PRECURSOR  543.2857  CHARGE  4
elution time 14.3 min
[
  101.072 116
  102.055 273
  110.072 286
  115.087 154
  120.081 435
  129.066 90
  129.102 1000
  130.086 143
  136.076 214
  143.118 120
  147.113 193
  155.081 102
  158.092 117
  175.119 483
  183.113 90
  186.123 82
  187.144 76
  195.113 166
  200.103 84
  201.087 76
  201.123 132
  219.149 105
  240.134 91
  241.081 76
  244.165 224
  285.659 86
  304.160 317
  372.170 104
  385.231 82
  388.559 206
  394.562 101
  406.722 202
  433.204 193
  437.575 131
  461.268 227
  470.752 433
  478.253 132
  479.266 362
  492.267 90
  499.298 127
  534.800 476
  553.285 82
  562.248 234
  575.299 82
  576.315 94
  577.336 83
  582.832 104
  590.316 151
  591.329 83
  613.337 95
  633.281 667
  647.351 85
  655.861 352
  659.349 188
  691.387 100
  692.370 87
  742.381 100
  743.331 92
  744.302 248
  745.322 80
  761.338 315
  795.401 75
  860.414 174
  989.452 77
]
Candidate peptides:
1) RRQEIEQKLEVQAEEER	99%
Mods: none; Calculated monoisotopic mass: 2169.1138 Da; Precursor error: -0.1 ppm; Bonds covered: 12 of 16; Taxon: Homo sapiens; Precursor neutral mass: 2169.114 Da; Order not fixed by the main ion series: R1-E4, I5-E6
Peak identities: 101.072: Imm-Q, 102.055: Imm-E, 158.092: y1-NH3, 175.119: y1, 201.087: internal AE, 285.659: b4 2+, 304.160: y2, 372.170: y6-H2O 2+, 394.562: b9 3+, 406.722: b6 2+, 433.204: y3, 437.575: b10 3+, 470.752: b7 2+, 534.800: b8 2+, 553.285: b4-NH3, 562.248: y4, 582.832: b9-NH3 2+, 633.281: y5, 647.351: b10-NH3 2+, 655.861: b10 2+, 743.331: y6-H2O, 761.338: y6, 795.401: b6-NH3, 860.414: y7, 989.452: y8
Probably mixed in: AAGIGKDFKENPNLR (3+), giving 200.103: b3, 499.298: y4, 613.337: y5, 742.381: y6

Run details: Organism of origin: Homo sapiens. Recorded for this sample: strain: HUVEC (primary human umbilical vein endothelial cells); material: endothelial cells; treatment: interleukin 1-beta; extract: nuclear protein fraction; method: label-free DDA, Q Exactive. The proteins underwent trypsin digestion. The technique used to fragment the peptides was HCD.